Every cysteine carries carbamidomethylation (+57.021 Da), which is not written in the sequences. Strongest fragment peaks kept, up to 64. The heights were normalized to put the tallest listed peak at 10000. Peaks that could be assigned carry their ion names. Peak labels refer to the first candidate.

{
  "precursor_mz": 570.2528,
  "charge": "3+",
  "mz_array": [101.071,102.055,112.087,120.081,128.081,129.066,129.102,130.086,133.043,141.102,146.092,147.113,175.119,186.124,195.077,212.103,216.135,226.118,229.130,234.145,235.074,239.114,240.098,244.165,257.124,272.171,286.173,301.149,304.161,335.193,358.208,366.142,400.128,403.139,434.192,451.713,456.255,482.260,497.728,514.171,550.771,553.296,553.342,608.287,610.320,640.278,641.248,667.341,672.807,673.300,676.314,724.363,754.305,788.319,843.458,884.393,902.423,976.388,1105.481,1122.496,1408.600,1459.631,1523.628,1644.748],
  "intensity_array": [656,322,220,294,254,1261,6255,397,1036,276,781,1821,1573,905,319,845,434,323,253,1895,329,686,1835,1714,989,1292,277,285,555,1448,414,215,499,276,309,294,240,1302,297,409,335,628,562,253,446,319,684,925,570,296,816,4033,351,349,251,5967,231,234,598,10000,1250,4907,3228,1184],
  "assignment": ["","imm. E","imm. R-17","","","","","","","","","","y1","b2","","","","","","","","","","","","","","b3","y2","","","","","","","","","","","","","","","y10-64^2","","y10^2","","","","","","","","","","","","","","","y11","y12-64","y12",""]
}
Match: GKDEDEM[Oxidation]RGEIEER
Estimated confidence: 90%
Also possible: none
Mods: oxidation on M7
Molecular formula: C66H109N21O30S
Mass error: -0.2 ppm
Bonds covered: 5 of 13
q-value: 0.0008

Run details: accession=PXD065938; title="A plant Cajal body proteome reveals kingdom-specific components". Sampled organism(s): Nicotiana benthamiana. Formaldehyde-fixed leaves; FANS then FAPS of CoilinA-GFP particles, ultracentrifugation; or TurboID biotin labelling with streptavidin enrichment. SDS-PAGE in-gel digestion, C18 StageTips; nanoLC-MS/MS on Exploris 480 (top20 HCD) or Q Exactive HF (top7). For digestion, trypsin was used. Charge deconvolution was applied to those fragments whose charge was readable.